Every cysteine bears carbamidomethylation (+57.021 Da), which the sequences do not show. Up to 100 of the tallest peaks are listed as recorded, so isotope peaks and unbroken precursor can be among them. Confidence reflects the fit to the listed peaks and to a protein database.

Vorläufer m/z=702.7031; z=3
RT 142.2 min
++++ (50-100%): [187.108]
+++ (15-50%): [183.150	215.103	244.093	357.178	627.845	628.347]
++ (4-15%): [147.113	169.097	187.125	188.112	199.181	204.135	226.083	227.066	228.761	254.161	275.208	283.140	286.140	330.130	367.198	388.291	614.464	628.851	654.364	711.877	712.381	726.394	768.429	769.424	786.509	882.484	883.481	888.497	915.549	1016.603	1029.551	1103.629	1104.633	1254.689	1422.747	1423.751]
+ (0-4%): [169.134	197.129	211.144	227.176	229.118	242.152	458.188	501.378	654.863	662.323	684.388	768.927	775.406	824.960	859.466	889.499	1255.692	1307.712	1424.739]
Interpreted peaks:
ion	m/z
a2	187.108
internal DQ	244.093
b2	215.103
internal DQL	357.178
y13	1422.747
y10	1103.629
y10 isotope	1104.633
y13++	711.877
y2	275.208
y8	915.549
y3	388.291
b3	330.130
y13 isotope	1423.751
y12++	654.364
internal LI-CO	199.181
y9	1016.603
a2 isotope	188.112
y7	786.509
y5	614.464
y13++ isotope	712.381
y1	147.113
internal IDG	286.140
internal ID	229.118
y12	1307.712
b4	458.188
y4	501.378
y15++	824.960
y12++ isotope	654.863
internal LI	227.176
internal QL	242.152
Interpretation: DVDQLIDGFSTEGDLLLKK 99%
Formula: C93H152N22O33; Bonds covered: 14 of 18; Protein: Monoglyceride lipase faah-4 (faah-4, Q9U217); Protein's organism: Caenorhabditis elegans; Stretches of unproven order: D1-V2, G8-F9, G13-D14

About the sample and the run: The sample derives from Caenorhabditis elegans. Proteins were proteolysed with trypsin. Mass spectrometer: Q Exactive HF. Fragmentation method: HCD.